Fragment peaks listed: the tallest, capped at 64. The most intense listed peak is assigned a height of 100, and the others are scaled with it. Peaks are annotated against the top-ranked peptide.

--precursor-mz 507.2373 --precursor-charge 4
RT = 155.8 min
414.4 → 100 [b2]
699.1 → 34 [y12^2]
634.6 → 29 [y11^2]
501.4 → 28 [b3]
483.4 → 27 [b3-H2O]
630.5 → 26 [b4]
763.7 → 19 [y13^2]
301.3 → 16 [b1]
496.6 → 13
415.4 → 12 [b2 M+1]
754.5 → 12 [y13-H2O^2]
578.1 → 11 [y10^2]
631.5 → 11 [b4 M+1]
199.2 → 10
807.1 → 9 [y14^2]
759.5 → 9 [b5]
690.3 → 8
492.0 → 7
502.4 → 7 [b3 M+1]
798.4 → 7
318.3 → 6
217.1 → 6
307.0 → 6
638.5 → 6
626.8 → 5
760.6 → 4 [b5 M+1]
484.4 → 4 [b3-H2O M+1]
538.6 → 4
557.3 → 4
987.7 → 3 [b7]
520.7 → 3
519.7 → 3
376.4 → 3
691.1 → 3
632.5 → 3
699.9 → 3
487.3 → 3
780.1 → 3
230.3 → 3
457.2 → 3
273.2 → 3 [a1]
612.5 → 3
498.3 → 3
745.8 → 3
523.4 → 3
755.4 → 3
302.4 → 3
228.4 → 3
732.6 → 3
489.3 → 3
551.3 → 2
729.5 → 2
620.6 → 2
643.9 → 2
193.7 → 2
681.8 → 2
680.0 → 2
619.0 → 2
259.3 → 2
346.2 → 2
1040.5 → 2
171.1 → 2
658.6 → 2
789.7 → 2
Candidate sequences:
  (+229.16)-AISEELDHALNDMTSI + a calcium ion in place of two protons (+37.947 Da) (site open) (low)
Neutral mass: 2024.920 Da

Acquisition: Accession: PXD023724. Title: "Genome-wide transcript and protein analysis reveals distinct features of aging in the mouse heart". Biological source: Mus musculus. Conditions of this sample: strain: Diversity Outbred; material: heart; mixed in run: 10 mice of ages 6, 12 and 18 months, both sexes. Proteolysis: trypsin. Instrument and fragmentation method: Orbitrap Fusion, CID. Fragment m/z values are accurate only to about 0.5.